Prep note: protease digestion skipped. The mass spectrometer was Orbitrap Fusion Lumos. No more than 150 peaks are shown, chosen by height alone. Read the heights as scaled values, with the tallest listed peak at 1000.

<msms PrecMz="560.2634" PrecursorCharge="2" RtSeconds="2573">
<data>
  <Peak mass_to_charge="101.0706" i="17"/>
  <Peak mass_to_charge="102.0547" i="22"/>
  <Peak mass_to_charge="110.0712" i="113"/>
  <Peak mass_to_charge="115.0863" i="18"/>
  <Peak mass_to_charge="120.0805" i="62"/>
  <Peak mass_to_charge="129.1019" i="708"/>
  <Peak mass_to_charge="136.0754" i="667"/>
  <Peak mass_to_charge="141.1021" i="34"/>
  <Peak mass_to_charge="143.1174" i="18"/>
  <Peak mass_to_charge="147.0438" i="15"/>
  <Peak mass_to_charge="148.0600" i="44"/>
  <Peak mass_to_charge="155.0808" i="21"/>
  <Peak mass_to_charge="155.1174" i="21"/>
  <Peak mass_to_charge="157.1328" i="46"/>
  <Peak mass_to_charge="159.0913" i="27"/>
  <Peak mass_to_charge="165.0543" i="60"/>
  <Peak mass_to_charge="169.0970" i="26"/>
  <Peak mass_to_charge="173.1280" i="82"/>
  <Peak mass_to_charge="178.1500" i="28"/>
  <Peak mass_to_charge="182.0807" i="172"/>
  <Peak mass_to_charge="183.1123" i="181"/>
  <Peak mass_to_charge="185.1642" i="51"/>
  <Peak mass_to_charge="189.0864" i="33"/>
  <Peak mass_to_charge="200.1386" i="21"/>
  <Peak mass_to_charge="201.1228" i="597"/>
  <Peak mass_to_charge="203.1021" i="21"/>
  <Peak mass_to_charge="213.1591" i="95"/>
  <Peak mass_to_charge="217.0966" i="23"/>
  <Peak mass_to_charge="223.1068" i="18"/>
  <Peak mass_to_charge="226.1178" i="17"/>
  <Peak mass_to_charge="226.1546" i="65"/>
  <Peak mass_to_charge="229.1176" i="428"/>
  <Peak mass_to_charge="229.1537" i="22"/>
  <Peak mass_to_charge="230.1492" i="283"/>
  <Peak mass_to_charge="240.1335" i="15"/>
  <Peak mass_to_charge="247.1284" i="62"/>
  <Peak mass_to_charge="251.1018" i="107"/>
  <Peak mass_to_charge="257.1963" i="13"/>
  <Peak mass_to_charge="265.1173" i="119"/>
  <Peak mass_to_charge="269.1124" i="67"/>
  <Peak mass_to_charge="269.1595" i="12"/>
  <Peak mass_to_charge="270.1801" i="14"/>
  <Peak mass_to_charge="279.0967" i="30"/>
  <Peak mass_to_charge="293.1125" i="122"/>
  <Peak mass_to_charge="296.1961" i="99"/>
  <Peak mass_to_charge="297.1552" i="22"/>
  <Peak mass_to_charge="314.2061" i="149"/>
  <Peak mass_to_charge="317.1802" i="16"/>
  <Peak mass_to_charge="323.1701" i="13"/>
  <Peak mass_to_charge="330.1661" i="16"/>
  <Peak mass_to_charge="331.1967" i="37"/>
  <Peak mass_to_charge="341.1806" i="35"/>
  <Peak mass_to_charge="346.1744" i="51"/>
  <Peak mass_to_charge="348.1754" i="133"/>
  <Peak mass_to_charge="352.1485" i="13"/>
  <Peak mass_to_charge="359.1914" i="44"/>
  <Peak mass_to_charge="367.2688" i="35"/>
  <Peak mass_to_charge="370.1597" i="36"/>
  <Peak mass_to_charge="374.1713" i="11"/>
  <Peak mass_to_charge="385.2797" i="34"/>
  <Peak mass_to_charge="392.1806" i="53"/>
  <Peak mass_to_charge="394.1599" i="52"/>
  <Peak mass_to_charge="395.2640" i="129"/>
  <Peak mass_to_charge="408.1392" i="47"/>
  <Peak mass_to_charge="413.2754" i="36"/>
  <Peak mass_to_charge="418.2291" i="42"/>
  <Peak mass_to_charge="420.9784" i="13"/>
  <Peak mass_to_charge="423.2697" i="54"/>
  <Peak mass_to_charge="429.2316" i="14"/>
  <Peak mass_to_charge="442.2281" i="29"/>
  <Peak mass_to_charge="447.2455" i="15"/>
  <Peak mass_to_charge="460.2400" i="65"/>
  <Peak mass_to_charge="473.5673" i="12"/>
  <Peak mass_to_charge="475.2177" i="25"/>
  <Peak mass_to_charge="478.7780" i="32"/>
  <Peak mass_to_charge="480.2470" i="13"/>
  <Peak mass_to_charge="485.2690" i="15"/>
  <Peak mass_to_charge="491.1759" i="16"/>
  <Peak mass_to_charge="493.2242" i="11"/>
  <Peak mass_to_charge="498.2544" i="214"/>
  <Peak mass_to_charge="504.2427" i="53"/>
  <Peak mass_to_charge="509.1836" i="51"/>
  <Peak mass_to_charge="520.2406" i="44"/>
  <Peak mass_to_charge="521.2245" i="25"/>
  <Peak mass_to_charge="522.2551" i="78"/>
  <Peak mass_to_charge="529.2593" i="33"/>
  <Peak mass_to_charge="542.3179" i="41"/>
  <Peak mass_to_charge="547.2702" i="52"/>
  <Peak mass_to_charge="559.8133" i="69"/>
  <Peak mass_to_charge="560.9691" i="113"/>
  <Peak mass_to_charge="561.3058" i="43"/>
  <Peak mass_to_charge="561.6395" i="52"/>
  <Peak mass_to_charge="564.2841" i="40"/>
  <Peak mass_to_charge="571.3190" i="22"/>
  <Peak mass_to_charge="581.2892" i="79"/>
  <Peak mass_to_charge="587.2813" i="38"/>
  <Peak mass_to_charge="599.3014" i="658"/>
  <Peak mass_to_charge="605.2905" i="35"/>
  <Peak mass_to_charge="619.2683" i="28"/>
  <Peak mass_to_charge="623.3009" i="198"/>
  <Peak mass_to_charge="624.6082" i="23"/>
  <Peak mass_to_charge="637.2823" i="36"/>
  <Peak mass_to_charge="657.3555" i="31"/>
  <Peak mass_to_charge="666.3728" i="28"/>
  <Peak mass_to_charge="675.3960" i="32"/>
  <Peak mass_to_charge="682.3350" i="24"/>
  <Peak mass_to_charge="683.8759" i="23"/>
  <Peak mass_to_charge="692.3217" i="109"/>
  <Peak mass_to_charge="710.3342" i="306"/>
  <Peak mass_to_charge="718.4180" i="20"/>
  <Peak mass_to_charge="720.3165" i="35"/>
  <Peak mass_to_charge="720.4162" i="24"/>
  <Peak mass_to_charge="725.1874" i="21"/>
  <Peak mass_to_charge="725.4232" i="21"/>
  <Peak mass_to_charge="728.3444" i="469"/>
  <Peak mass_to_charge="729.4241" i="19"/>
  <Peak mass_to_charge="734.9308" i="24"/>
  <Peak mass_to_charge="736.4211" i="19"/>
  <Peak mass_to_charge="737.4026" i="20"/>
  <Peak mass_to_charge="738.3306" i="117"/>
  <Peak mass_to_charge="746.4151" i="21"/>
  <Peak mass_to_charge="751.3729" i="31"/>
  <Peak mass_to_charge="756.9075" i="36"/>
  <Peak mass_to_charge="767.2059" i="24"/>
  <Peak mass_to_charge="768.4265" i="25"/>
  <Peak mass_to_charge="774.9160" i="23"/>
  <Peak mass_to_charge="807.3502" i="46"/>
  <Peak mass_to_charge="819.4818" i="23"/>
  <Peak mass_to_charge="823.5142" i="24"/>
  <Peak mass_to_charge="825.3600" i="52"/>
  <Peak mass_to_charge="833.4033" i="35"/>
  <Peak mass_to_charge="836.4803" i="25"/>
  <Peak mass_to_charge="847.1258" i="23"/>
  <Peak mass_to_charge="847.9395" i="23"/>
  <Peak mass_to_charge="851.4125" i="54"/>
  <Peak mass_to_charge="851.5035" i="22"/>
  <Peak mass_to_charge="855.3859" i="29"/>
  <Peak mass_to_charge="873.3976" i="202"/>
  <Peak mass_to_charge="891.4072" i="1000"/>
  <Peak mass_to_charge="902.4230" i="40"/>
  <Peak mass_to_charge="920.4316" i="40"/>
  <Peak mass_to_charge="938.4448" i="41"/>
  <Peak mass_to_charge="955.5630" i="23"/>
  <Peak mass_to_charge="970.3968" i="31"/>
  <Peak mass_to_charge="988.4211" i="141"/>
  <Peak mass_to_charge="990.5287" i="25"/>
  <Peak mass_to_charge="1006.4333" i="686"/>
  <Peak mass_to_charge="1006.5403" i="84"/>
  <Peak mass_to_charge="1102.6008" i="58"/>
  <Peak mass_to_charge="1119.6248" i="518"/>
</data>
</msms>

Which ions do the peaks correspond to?
| m/z | ion |
|---|---|
| 182.0807 | y1 |
| 269.1124 | y2 |
| 370.1597 | y3 |
| 498.2544 | y4 |
| 599.3014 | y5 |
| 728.3444 | y6 |
| 891.4072 | y7 |
| 1006.4333 | y8 |
| 229.1176 | b2 |
| 392.1806 | b3 |
| 521.2245 | b4 |
| 851.4125 | b7 |
| 938.4448 | b8 |
| 251.1018 | y2-H2O |
| 352.1485 | y3-H2O |
| 480.2470 | y4-H2O |
| 581.2892 | y5-H2O |
| 710.3342 | y6-H2O |
| 873.3976 | y7-H2O |
| 988.4211 | y8-H2O |
| 374.1713 | b3-H2O |
| 833.4033 | b7-H2O |
| 920.4316 | b8-H2O |
| 201.1228 | a2 |
| 493.2242 | a4 |
| 189.0864 | internal TS |
| 230.1492 | internal TK |
| 265.1173 | internal YE-CO |
| 279.0967 | internal DY |
| 293.1125 | internal YE |
| 317.1802 | internal KTS |
| 331.1967 | internal TKT |
| 341.1806 | internal ETK-H2O |
| 359.1914 | internal ETK |
| 394.1599 | internal YET |
| 408.1392 | internal DYE |
| 418.2291 | internal TKTS |
| 460.2400 | internal ETKT |
| 509.1836 | internal DYET |
| 522.2551 | internal YETK |
| 102.0547 | immonium E |
| 136.0754 | immonium Y |

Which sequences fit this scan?
LDYETKTSY (very high)

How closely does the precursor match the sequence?
The m/z should be 560.2639 in theory, so the error is -0.8 ppm.

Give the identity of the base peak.
Peak m/z 891.4072 -> y7: the last 7 residues (YETKTSY), charge 1+.

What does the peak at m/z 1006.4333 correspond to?
m/z 1006.4333 represents y8, namely the last 8 residues (DYETKTSY), charge 1+.